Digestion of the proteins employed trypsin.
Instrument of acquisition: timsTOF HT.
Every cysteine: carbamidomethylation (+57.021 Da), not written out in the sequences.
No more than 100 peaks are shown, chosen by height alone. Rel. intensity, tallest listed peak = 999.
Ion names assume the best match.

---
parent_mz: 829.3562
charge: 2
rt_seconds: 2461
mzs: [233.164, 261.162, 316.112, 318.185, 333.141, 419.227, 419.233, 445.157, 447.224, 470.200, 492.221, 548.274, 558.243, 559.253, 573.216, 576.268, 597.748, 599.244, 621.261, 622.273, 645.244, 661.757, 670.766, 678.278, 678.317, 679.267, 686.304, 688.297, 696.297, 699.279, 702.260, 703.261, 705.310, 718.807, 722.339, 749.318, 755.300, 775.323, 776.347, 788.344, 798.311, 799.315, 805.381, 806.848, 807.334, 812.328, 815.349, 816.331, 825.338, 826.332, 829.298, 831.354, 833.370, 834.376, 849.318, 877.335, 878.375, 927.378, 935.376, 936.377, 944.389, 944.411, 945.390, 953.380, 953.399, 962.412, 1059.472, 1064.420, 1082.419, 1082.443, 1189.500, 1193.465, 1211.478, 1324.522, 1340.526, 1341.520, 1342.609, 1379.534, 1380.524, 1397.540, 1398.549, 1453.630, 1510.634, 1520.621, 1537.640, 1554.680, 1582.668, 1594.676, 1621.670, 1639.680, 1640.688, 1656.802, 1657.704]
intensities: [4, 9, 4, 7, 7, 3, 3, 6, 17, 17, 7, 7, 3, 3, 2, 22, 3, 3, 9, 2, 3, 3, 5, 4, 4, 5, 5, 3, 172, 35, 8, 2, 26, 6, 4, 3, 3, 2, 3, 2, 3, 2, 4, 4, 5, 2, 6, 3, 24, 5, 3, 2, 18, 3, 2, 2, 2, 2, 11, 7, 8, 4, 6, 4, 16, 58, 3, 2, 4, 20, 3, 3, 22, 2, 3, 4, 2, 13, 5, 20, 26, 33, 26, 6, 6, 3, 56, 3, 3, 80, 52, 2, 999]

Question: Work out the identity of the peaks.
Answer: 333.141: y3 +QEG, 470.200: y4 +H, 599.244: y5 +E, 696.297: y6 +P, 825.338: y7 +E, 953.399: y8 +Q, 1082.443: y9 +E, 1211.478: y10 +E, 1340.526: y11 +E, 670.766: y11^2+, 1397.540: y12 +G, 699.279: y12^2+, 1510.634: y13 +L, 261.162: b2 +FL, 318.185: b3 +G, 447.224: b4 +E, 576.268: b5 +E, 705.310: b6 +E, 833.370: b7 +Q, 962.412: b8 +E, 1059.472: b9 +P, 1453.630: b12 +EHQ, 1582.668: b13 +E, 316.112: y3-NH3, 679.267: y6-NH3, 807.334: y7-H2O, 1193.465: y10-H2O, 661.757: y11-H2O^2+, 1379.534: y12-H2O, 944.411: b8-H2O, 718.807: b12-NH3^2+, 233.164: a2, 419.227: a4, 548.274: a5, 1554.680: a13, 1657.704: p, 445.157: GEEE internal, 492.221: PEHQ internal, 621.261: PEHQE internal, 834.376: b7 isotope, 1341.520: y11 isotope, 1398.549: y12 isotope

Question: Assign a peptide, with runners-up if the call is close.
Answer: FLGEEEQEPEHQEG
Certainty: almost certain
Alternative assignments: none

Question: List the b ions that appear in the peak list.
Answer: b2, b3, b4, b5, b6, b7, b8, b9, b12 and b13.